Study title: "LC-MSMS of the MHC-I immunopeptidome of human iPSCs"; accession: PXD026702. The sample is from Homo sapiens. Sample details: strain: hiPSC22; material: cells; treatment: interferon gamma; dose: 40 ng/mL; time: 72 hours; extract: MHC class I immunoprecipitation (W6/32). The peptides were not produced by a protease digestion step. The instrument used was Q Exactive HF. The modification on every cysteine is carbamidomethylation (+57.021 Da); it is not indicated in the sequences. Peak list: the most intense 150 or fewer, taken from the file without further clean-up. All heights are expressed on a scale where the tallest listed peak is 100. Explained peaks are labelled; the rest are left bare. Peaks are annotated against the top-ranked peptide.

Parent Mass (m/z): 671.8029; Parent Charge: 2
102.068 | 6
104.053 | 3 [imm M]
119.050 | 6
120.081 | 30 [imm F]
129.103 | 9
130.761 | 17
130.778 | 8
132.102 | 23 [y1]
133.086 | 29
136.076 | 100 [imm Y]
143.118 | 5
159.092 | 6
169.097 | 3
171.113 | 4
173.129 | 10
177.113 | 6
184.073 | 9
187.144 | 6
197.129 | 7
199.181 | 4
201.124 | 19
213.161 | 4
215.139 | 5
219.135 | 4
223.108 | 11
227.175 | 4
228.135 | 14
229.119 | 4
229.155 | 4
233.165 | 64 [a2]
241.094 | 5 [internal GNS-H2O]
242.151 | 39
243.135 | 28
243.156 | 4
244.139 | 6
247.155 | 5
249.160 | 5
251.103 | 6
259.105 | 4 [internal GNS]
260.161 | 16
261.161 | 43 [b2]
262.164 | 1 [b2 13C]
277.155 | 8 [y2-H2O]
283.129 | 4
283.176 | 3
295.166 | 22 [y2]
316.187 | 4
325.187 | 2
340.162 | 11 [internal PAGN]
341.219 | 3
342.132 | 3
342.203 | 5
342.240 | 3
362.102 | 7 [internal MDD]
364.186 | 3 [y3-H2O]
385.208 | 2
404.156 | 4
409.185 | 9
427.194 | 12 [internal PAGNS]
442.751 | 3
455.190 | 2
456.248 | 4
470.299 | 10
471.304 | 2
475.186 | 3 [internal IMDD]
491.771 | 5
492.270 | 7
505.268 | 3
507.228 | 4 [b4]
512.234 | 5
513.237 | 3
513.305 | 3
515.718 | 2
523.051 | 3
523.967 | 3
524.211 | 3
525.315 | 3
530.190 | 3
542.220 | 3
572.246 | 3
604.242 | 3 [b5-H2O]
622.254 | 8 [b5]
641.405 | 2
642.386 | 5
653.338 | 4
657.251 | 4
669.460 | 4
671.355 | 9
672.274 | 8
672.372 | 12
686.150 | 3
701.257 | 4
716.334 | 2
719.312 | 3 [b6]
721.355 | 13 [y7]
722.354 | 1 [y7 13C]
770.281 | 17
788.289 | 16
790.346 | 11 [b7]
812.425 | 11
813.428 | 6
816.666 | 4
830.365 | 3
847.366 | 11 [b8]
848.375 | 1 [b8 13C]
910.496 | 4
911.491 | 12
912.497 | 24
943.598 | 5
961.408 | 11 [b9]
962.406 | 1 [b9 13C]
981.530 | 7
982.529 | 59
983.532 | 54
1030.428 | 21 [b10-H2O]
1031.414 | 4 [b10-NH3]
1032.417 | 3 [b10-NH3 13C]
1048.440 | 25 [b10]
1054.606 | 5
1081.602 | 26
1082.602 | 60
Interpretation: FIMDDPAGNSYL
Confidence: 99%
Mods: none | Molecular formula: C60H87N13O20S | Calculated mass: 1341.5911 Da | Explained intensity: 37% | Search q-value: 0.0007 | Organism: Homo sapiens | Precursor neutral mass: 1341.591 Da | Stretches of unproven order: F1-I2, M3-D4